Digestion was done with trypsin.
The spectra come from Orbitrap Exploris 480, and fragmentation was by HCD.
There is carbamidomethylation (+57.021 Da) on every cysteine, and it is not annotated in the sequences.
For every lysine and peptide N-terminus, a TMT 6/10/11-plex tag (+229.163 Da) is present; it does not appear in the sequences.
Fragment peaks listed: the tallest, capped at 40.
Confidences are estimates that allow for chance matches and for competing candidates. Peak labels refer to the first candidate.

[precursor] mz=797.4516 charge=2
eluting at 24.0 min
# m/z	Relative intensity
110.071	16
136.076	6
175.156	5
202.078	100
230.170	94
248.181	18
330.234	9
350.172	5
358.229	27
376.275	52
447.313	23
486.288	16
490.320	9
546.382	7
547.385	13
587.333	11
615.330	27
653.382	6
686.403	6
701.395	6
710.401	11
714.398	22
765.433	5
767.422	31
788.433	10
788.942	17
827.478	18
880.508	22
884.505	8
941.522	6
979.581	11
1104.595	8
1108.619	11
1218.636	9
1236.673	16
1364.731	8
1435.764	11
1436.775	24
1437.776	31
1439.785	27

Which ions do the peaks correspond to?
376.275 = y1; 490.320 = y2; 653.382 = y3; 710.401 = y4; 767.422 = y5; 880.508 = y6; 979.581 = y7; 1108.619 = y8; 1236.673 = y9; 358.229 = b1; 486.288 = b2; 615.330 = b3; 714.398 = b4; 827.478 = b5; 884.505 = b6; 941.522 = b7; 1104.595 = b8; 1218.636 = b9; 330.234 = a1; 587.333 = a3; 686.403 = a4; 788.942 = prec-NH3^2; 136.076 = Imm-Y; 230.170 = whole tag

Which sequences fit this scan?
* QQEVLGGYNK | 99%

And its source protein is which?
Proline-specific endopeptidase (AOB46_03455, A0A0N0ZY24, Chryseobacterium indologenes), residues 429 to 438.

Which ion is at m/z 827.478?
The signal at m/z 827.478 is annotated b5: the first 5 residues (QQEVL), charge 1+.